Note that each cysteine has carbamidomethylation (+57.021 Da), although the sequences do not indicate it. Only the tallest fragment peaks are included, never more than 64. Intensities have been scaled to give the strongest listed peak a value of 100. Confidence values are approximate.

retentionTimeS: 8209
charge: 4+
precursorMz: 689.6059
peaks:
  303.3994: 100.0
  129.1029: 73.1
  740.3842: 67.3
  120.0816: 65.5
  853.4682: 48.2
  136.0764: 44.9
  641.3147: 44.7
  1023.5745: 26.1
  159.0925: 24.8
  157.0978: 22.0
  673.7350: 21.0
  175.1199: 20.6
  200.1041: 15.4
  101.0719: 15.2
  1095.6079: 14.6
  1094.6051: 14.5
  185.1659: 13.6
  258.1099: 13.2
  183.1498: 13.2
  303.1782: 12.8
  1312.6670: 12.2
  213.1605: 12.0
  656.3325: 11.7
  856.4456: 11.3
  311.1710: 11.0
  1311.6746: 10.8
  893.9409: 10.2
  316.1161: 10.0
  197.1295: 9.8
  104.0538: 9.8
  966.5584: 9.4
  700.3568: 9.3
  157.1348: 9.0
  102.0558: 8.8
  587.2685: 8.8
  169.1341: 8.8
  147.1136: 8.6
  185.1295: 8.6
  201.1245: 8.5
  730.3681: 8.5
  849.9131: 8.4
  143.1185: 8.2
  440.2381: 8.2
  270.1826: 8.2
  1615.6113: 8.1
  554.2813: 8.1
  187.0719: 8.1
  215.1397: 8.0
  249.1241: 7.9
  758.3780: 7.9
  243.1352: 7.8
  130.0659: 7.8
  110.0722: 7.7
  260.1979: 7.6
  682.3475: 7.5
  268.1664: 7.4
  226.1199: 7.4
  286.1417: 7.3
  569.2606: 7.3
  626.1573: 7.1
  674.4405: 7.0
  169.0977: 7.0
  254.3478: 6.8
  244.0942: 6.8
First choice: GVLTAEDAVLAQEFGCAGLIVSNHGAR
Confidence: 99%
Modified residues: only the fixed ones; Elemental formula: C118H191N35O39S; Calculated mass: 2754.3759 Da; Mass error: +6.7 ppm; Bonds covered: 15 of 26; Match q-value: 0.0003; Residues whose order the peaks leave open: G1-V2, T4-V9, A11-F14, G15-C16, G25-A26
Matched peaks: 129.1029 a_2; 740.3842 y_7; 120.0816 imm. F; 853.4682 y_8; 641.3147 y_6; 1023.5745 y_10; 157.0978 b_2; 175.1199 y_1; 200.1041 int. AQ; 101.0719 imm. Q; 1095.6079 y_11 13C; 1094.6051 y_11; 185.1659 int. VL-CO; 258.1099 int. QE; 303.1782 y_3; 1312.6670 y_13 13C; 213.1605 int. VL; 656.3325 y_13(2+); 856.4456 b_9; 1311.6746 y_13; 893.9409 y_17(2+); 316.1161 int. AED; 197.1295 int. LT-H2O; 966.5584 y_9; 157.1348 int. LA-CO; 102.0558 imm. E; 185.1295 int. LA; 849.9131 y_16-NH3(2+); 440.2381 y_4; 270.1826 b_3; 554.2813 y_5; 187.0719 int. DA; 215.1397 int. LT; 110.0722 imm. H; 286.1417 int. DAV

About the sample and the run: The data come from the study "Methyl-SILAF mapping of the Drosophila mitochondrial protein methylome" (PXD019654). Organism(s): Drosophila melanogaster. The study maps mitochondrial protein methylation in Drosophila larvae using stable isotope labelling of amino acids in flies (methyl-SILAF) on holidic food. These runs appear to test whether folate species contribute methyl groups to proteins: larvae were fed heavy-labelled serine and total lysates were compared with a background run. Proteins were proteolysed with trypsin. Note that fragmentation was by HCD.